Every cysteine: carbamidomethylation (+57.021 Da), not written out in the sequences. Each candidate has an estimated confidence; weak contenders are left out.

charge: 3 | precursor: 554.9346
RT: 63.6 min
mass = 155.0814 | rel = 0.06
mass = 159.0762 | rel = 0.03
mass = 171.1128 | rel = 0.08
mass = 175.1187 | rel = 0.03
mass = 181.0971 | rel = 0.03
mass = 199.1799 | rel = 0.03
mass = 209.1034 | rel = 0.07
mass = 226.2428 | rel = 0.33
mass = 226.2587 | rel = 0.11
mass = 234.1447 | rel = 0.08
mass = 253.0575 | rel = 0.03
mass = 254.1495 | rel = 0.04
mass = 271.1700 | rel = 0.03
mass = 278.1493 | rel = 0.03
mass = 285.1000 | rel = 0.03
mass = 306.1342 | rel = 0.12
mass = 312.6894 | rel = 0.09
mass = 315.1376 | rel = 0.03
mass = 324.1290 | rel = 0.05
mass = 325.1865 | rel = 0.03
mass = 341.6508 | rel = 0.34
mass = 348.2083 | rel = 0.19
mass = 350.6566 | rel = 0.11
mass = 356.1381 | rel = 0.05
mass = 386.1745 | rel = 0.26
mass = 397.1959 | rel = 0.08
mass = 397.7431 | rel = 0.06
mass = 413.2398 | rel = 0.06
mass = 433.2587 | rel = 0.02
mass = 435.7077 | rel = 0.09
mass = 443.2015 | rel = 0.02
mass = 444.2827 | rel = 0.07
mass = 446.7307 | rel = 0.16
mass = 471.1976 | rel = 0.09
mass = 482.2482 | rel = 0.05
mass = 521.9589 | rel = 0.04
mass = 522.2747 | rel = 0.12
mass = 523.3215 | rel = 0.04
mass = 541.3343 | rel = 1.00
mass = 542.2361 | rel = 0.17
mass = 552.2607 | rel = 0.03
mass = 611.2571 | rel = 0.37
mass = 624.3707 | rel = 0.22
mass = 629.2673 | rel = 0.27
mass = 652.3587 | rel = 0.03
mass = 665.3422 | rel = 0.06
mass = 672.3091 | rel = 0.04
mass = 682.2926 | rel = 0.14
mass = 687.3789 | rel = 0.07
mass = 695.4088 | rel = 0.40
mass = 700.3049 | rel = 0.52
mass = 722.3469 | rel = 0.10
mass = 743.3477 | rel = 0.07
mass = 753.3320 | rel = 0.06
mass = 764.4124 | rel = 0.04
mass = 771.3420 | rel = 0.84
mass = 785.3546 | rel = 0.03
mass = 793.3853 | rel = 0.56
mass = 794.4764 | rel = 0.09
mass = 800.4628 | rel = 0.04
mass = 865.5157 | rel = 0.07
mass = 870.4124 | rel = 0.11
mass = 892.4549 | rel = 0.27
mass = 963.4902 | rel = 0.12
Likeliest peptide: HADFASAAVAT[+79.9663]PPISK (confident, 99%)
Mods: phosphorylation on T11; Intensity explained: 87%; Backbone bonds with an ion: 12 of 15; Neutral mass: 1661.782 Da
Matched peaks: int(AS) (159.0762), int(AV) (171.1128), b2 (209.1034), y2 (234.1447), int(AT[+79.9663]) (253.0575), y5(2+) (271.1700), b6-18(2+) (306.1342), y6-98(2+) (312.6894), b6(2+) (315.1376), b3 (324.1290), b7-18(2+) (341.6508), y7-98(2+) (348.2083), b7(2+) (350.6566), b8(2+) (386.1745), y7(2+) (397.1959), y8-98(2+) (397.7431), y9-98(2+) (433.2587), b9(2+) (435.7077), a4 (443.2015), y4 (444.2827), y8(2+) (446.7307), b4 (471.1976), y9(2+) (482.2482), parent-98(3+) (522.2747), y5-18 (523.3215), y5 (541.3343), b5 (542.2361), b6-18 (611.2571), y6-98 (624.3707), b6 (629.2673), a7 (672.3091), b7-18 (682.2926), y7-98 (695.4088), b7 (700.3049), y6 (722.3469), a8 (743.3477), b8-18 (753.3320), b8 (771.3420), y7 (793.3853), y8-98 (794.4764), y9-98 (865.5157), b9 (870.4124), y8 (892.4549), y9 (963.4902)

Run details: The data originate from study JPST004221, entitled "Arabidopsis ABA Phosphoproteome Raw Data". The specimen is from Arabidopsis thaliana. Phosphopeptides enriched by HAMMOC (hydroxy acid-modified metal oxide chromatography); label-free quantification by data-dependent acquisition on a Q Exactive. Conditions of this sample: strain: Col-0; genotype: wild type; material: root; treatment: abscisic acid (ABA); dose: 50 µM; time: 0 min; extract: phosphopeptide enrichment (HAMMOC). Peptides were produced with trypsin as the protease. The peptide ions were fragmented by HCD; the mass spectrometer was Q Exactive.